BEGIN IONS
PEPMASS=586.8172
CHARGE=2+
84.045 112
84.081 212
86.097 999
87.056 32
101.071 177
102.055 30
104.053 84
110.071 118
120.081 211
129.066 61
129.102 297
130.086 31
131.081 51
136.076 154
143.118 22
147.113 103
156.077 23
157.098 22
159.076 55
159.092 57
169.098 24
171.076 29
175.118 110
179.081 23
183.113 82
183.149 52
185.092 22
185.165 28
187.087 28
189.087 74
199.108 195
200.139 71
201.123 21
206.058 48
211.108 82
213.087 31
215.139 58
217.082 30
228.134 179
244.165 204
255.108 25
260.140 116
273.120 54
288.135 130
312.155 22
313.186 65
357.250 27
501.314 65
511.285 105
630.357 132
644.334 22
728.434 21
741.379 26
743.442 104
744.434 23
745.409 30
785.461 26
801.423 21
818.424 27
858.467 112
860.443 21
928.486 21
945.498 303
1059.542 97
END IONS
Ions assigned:
* 175.12 = y(1)
* 501.31 = y(4)
* 630.36 = y(5)
* 743.44 = y(6)
* 858.47 = y(7)
* 945.50 = y(8)
* 1059.54 = y(9)
* 228.13 = b(2)
* 211.11 = b(2)-NH3
* 200.14 = a(2)
* 84.05 = immonium E-H2O
* 86.10 = immonium L/I
* 87.06 = immonium N
* 102.06 = immonium E
Possible sequences: {"INSDLENVLR": 0.99}
Elemental formula: C49H85N15O18 | Monoisotopic mass: 1171.6197 Da | Error: +0.1 ppm | Bonds covered: 7 of 9 | Protein: Fibronectin type-III domain-containing protein (NEMVEDRAFT_v1g245242, A7SH50) | Protein positions: 96-105 | Measured neutral mass: 1171.620 Da

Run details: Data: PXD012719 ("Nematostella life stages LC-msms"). The origin of the sample is Nematostella vectensis. Proteins were digested with trypsin. The instrument in this experiment was Q Exactive. Where isotope peaks gave a fragment's charge, it was converted to its singly charged m/z.